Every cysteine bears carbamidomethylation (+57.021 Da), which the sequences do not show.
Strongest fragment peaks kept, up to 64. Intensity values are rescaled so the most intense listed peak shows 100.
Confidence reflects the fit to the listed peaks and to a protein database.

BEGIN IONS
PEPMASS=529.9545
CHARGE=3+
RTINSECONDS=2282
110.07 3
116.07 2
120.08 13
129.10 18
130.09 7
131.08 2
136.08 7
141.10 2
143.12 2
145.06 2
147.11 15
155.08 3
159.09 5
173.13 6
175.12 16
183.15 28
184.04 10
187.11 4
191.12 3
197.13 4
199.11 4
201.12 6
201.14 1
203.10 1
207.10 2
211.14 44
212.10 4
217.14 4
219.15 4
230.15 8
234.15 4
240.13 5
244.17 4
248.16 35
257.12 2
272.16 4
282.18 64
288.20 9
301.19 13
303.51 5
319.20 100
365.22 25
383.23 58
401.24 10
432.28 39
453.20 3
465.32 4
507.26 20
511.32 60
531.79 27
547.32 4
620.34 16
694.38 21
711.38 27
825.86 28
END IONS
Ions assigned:
- y1, 147.11
- y2, 234.15
- y4, 507.26
- y5, 620.34
- y12²⁺, 694.38
- b2, 201.12
- b6, 711.38
- y1-H2O, 129.10
- y1-NH3, 130.09
- a2, 173.13
- Imm-W, 159.09
Putative peptide: SLRPEQVSALWSSK [90%]
PTMs: none; Elemental formula: C70H114N20O22; Precursor error: +0.0 ppm; Explained intensity: 18%; Cleavages seen: 6 of 13; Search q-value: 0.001; Precursor neutral mass: 1586.842 Da; Residues the ladder does not order: S1-L2, R3-Q6, V7-A9, W11-S12

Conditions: The sample material stems from Chlamydomonas reinhardtii. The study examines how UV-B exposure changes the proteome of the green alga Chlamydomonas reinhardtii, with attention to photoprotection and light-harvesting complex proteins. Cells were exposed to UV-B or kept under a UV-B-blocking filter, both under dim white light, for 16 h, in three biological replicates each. Sample conditions: material: cells, membrane-enriched pellet; treatment: UV-B; time: 16 h; medium: High Salt Medium. Digest: trypsin. MS used: Q Exactive HF.